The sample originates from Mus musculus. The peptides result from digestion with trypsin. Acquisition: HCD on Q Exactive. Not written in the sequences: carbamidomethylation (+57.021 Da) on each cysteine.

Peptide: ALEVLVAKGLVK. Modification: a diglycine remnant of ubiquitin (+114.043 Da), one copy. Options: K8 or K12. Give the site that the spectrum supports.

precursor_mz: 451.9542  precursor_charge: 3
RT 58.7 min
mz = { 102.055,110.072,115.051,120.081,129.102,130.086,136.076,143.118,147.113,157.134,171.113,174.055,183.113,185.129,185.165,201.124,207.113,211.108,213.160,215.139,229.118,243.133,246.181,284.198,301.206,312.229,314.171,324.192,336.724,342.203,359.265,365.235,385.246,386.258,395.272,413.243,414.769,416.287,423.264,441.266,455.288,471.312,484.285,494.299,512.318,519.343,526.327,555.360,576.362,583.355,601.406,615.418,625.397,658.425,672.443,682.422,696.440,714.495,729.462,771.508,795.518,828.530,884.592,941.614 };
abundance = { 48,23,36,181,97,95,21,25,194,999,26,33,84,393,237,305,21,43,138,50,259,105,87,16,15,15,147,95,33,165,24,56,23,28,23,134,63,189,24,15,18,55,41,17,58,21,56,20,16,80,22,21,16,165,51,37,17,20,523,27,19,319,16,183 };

site: K8 | peptide: ALEVLVAK[GG]GLVK. The fragment evidence, y1 at 147.113, y2 at 246.181 and y4 at 416.287, agrees with K8 but not with K12.

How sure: almost certain, 99%
Matched peaks: immonium E 102.055, y1-H2O 129.102, y1-NH3 130.086, int(VA-CO) 143.118, y1 147.113, a2 157.134, int(VA) 171.113, b2 185.129, int(VL-CO) 185.165, int(EV-CO) 201.124, int(EV-H2O) 211.108, int(VL) 213.160, int(LE-CO) 215.139, int(EV) 229.118, int(LE) 243.133, y2 246.181, int(LVA) 284.198, int(VLV) 312.229, b3 314.171, int(LEV-H2O) 324.192, int(LEV) 342.203, y3 359.265, y6^2 365.235, a4 385.246, b4 413.243, y7^2 414.769, y4 416.287, int(LEVL) 455.288, y8^2 471.312, int(AK[GG]GL) 484.285, int(K[GG]GLV) 512.318, b5 526.327, y10-H2O^2 576.362, b6 625.397, y5 658.425, y6 729.462, y7 828.530, y8 941.614